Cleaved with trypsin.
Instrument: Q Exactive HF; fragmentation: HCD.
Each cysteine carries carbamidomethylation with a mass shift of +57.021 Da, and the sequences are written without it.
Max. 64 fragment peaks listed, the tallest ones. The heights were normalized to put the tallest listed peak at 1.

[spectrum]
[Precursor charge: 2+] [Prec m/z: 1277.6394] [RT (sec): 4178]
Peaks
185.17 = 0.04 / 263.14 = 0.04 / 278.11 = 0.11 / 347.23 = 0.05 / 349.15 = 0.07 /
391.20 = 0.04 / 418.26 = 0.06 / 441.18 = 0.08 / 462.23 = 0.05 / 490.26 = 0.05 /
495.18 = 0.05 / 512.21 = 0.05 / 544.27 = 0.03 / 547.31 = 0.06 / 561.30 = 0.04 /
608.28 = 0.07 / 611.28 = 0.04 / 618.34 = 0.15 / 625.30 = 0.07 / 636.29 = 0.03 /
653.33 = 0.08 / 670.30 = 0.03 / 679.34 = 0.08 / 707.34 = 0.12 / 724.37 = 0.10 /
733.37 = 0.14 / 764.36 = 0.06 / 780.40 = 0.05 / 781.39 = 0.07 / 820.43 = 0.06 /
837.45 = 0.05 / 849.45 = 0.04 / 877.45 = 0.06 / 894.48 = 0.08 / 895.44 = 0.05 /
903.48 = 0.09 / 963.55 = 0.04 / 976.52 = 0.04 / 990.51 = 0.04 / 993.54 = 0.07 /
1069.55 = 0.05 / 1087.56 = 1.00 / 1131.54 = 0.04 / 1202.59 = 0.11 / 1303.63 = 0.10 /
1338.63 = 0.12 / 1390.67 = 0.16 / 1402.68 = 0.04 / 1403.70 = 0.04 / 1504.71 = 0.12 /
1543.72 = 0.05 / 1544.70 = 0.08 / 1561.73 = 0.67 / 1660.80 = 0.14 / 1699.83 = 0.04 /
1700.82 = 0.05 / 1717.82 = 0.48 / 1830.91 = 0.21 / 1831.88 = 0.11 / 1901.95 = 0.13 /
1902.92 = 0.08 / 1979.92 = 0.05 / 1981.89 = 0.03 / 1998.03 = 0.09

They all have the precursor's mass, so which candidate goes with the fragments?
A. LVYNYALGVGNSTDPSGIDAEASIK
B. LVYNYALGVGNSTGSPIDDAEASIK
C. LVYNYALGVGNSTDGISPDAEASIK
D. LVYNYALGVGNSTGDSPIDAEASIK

A fits best. Tally of matched b and y ions: 23 for A, 20 for B, 21 for C and 20 for D.

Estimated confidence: confident, 99%
Ions assigned:
185.17  a2
263.14  int VY
278.11  int YN
347.23  y3
349.15  int NYA
418.26  y4
441.18  int YNY
462.23  int NYAL
490.26  b4
512.21  int YNYA
547.31  y5
618.34  y6
636.29  b5-17
653.33  b5
707.34  b6-17
724.37  b6
733.37  y7
820.43  b7-17
837.45  b7
877.45  b8-17
894.48  b8
903.48  y9
976.52  b9-17
990.51  y10
993.54  b9
1069.55  y11-18
1087.56  y11
1202.59  y12
1303.63  y13
1390.67  y14
1504.71  y15
1543.72  y16-18
1544.70  y16-17
1561.73  y16
1660.80  y17
1699.83  y18-18
1700.82  y18-17
1717.82  y18
1830.91  y19
1901.95  y20